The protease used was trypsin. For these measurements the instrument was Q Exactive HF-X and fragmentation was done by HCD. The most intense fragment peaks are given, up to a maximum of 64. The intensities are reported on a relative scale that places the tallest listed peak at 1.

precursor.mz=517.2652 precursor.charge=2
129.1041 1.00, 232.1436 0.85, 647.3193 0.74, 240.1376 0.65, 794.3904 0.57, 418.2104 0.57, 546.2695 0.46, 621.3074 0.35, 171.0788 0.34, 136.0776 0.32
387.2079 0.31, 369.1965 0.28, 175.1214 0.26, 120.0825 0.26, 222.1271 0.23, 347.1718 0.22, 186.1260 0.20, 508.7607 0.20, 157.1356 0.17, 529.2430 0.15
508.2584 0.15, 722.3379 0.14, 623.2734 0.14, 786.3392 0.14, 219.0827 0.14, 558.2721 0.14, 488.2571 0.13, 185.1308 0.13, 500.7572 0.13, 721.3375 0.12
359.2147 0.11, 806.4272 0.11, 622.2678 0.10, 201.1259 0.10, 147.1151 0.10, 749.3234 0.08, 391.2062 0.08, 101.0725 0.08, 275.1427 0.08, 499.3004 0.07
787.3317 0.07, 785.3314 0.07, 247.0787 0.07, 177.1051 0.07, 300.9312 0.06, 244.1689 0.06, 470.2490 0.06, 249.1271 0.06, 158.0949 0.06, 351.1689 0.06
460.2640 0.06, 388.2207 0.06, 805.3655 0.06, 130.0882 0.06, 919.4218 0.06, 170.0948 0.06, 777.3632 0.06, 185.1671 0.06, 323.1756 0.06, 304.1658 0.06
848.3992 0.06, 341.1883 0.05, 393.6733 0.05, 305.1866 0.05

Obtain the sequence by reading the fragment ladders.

Given a precursor m/z of 517.2652 and a charge of 2+, the neutral mass equals 1032.516 Da.

y ions read from the C-terminal end; the starting point is water plus a proton (19.018):
y1 175.1214: +156.1036 = R
y2 232.1436: +57.0222 = G
y3 347.1718: +115.0282 = D
y4 418.2104: +71.0386 = A
y5 546.2695: +128.0591 = Q
y6 647.3193: +101.0498 = T
y7 794.3904: +147.0711 = F
From: last y ion; to: whole peptide (MH+); difference: 239.13 = an open gap

b series, N-terminal end first, starting from the mass of a proton (1.007):
b? 240.1376: +239.1303 = an open gap
b? 387.2079: +147.0703 = F
b? 488.2571: +101.0492 = T

These steps get as far as <239.1303>FTQADGR, leaving the gaps open.

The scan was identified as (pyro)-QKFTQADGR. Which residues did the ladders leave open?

Gap 239.1303 -> (pyro)-QK (239.127)
Its calculated mass is 1032.499 Da, and the precursor gives 1032.516.

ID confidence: confident
Identified fragments: 175.12 y1, 232.14 y2, 347.17 y3, 418.21 y4, 546.27 y5, 647.32 y6, 794.39 y7, 240.14 b2, 387.21 b3, 488.26 b4, 158.09 y1-NH3, 529.24 y5-NH3, 777.36 y7-NH3, 222.13 b2-H2O, 369.20 b3-H2O, 470.25 b4-H2O, 359.21 a3, 460.26 a4, 508.26 precursor-H2O^2, 249.13 int(FT), 101.07 Imm-Q, 120.08 Imm-F